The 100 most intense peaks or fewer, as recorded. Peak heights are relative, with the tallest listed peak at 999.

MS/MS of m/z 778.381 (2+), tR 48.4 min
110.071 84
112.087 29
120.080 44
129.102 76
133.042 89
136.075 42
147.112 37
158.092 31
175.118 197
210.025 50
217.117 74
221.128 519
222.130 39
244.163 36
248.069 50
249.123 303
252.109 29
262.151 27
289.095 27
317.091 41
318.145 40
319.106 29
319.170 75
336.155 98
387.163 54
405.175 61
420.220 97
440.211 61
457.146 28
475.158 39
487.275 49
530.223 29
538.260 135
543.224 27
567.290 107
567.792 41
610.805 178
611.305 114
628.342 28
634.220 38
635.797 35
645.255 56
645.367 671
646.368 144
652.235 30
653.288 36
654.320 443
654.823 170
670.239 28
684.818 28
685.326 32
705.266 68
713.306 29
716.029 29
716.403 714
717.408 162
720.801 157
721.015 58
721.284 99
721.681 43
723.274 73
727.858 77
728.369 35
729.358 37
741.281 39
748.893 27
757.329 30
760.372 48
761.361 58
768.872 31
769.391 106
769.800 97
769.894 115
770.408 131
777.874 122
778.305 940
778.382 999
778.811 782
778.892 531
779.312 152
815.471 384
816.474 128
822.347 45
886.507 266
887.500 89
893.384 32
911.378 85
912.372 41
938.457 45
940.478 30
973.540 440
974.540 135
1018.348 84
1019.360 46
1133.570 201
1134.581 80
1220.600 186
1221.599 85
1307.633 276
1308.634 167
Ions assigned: 175.118 y1+ +R | 262.151 y2+ +S | 319.170 y3+ +G | 420.220 y4+ +T | 645.367 y6+ +PK | 716.403 y7+ +A | 815.471 y8+ +V | 886.507 y9+ +A | 973.540 y10+ +S | 487.275 y10++ | 1133.570 y11+ +C[Carbamidomethyl] | 567.290 y11++ | 1220.600 y12+ +S | 610.805 y12++ | 1307.633 y13+ +S | 654.320 y13++ | 727.858 y14++ +F | 249.123 b2+ +TF | 336.155 b3+ +S | 741.281 b7+ | 158.092 y1-NH3+ | 628.342 y6-NH3+ | 318.145 b3-H2O+ | 405.175 b4-H2O+ | 652.235 b6-H2O+ | 723.274 b7-H2O+ | 822.347 b8-H2O+ | 893.384 b9-H2O+ | 221.128 a2+ | 778.382 precursor++ | 248.069 int. SC[Carbamidomethyl] | 319.106 int. C[Carbamidomethyl]SA | 112.087 Imm-R-NH3 | 120.080 Imm-F | 133.042 Imm-C(cam) | 222.130 a2+ isotope | 567.792 y11++ isotope | 611.305 y12++ isotope | 646.368 y6+ isotope | 654.823 y13++ isotope | 717.408 y7+ isotope | 816.474 y8+ isotope | 974.540 y10+ isotope | 1134.581 y11+ isotope | 1221.599 y12+ isotope | 1308.634 y13+ isotope
Interpretation: TFSSC[Carbamidomethyl]SAVAPKTGSR (confidence 99%)
Theoretical neutral mass: 1554.7460 Da | Intensity explained: 61% | Measured neutral mass: 1554.747 Da

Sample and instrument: Organisms in this study: Homo sapiens and Mus musculus. The peptides come from proteins digested with trypsin. Run on Q Exactive.